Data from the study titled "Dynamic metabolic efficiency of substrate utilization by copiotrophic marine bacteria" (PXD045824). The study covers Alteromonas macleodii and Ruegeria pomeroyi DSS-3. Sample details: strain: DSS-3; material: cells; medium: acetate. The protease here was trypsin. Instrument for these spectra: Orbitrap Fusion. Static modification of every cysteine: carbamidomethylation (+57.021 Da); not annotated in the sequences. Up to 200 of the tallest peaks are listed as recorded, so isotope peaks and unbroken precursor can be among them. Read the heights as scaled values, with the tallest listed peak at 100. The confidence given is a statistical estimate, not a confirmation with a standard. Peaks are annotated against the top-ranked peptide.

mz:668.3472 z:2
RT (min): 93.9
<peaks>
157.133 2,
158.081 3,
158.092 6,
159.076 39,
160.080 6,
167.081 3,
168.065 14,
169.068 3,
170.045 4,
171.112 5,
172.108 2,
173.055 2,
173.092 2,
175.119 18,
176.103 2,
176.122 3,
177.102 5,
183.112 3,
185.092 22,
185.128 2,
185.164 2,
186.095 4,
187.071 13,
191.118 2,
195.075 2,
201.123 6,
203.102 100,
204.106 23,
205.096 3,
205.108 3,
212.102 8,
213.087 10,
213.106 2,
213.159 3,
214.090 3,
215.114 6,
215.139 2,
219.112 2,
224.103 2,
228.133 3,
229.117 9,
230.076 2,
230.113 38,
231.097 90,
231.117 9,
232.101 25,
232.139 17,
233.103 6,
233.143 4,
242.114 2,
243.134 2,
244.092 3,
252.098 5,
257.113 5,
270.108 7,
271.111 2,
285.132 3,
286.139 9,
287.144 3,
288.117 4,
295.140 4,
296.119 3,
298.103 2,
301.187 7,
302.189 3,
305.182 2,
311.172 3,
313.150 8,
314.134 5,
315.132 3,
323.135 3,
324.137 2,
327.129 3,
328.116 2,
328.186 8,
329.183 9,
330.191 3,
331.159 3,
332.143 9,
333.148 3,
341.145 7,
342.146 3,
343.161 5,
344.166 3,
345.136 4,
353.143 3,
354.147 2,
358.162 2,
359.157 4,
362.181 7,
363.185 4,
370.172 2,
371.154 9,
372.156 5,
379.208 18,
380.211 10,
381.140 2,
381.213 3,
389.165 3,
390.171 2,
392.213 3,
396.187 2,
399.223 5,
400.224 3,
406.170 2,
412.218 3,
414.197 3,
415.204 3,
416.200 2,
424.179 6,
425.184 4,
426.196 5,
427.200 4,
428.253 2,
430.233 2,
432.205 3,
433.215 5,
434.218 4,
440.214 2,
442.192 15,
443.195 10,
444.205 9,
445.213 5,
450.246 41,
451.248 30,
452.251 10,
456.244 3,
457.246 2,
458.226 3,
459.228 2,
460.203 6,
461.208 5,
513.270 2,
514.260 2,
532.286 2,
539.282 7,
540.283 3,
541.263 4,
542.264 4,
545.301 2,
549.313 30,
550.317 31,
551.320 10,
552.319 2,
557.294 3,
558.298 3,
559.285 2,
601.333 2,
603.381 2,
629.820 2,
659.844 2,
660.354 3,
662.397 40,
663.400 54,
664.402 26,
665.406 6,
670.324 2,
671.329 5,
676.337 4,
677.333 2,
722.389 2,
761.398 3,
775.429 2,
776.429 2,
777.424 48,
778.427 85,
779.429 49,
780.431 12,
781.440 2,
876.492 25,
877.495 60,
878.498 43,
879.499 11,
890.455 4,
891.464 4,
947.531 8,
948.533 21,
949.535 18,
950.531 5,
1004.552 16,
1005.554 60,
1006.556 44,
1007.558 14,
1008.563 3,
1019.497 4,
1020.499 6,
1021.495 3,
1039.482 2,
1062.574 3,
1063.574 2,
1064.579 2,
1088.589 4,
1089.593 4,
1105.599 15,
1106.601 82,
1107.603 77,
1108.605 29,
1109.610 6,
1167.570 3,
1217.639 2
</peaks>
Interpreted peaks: {"158.092": "y_1-17", "159.076": "internal TG", "160.080": "internal TG+i", "171.112": "internal AV", "175.119": "y_1", "176.122": "y_1+i", "177.102": "internal FG-28", "185.164": "internal LV-28", "191.118": "internal AF-28", "201.123": "internal DL-28", "203.102": "a_2", "204.106": "a_2+i", "205.096": "internal FG", "205.108": "a_2+2i", "212.102": "internal TGA-18", "213.087": "b_2-18", "213.106": "internal TGA-18+i", "213.159": "internal LV", "214.090": "b_2-18+i", "215.114": "y_2-17", "219.112": "internal AF", "228.133": "internal GAV", "229.117": "internal DL", "230.113": "internal TGA", "231.097": "b_2", "231.117": "internal TGA+i", "232.101": "b_2+i", "232.139": "y_2", "233.103": "b_2+2i", "233.143": "y_2+i", "270.108": "internal ETG-18", "271.111": "internal ETG-18+i", "286.139": "internal AVD", "287.144": "internal AVD+i", "288.117": "internal ETG", "314.134": "b_3-18", "328.186": "internal VDL", "329.183": "internal TGAV", "332.143": "b_3", "333.148": "b_3+i", "343.161": "internal GAVD", "359.157": "internal ETGA", "362.181": "y_3-17", "371.154": "b_4-18", "372.156": "b_4-18+i", "379.208": "y_3", "380.211": "y_3+i", "381.213": "y_3+2i", "389.165": "b_4", "390.171": "b_4+i", "399.223": "internal AVDL", "430.233": "y_8-17(2+)", "432.205": "a_5", "433.215": "y_4-17", "442.192": "b_5-18", "450.246": "y_4", "460.203": "b_5", "532.286": "y_5-17", "541.263": "b_6-18", "549.313": "y_5", "662.397": "y_6", "777.424": "y_7", "876.492": "y_8", "947.531": "y_9", "1004.552": "y_10", "1105.599": "y_11"}
Shortlist:
1. TETGAVDLVAFGR	99%
Mods: none
Precursor mass error: -2.4 ppm
Matched intensity: 42%
Bonds covered: 11 of 12
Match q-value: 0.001
Protein's organism: Ruegeria pomeroyi
Order not fixed by the main ion series: T1-E2